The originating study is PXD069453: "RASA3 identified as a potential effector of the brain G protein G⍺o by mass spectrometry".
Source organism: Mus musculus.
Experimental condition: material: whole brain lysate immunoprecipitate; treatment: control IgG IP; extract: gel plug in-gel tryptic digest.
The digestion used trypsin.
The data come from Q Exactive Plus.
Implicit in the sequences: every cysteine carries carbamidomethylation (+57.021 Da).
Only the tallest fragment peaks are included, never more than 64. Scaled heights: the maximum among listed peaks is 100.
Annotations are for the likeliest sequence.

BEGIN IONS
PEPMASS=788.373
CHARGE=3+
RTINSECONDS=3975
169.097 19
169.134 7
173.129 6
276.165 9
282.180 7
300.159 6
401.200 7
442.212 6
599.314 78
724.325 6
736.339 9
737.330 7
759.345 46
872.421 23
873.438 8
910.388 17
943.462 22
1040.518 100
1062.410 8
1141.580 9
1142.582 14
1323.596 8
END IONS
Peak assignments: 276.165 is y2 +TR | 599.314 is y5 +PPE | 300.159 is y5²⁺ | 759.345 is y6 +C | 872.421 is y7 +L | 943.462 is y8 +A | 1040.518 is y9 +P | 1141.580 is y10 +T | 736.339 is b7 | 910.388 is b9 +SS | 1323.596 is b13 | 737.330 is b15-H2O²⁺ | 169.097 is int(PA) | 282.180 is int(PAL) | 442.212 is int(PALC)
Putative peptide: SSPVNNHSSPSQTPALCPPETR
Estimated confidence: 0.90
Other possibilities: -
Modifications: only the fixed ones; Chemical formula: C97H155N31O36S; Monoisotopic mass: 2362.0972 Da; Bond coverage: 9 of 21; Source protein: Centrosomal protein of 170 kDa (Cep170, Q6A065); Organism: Mus musculus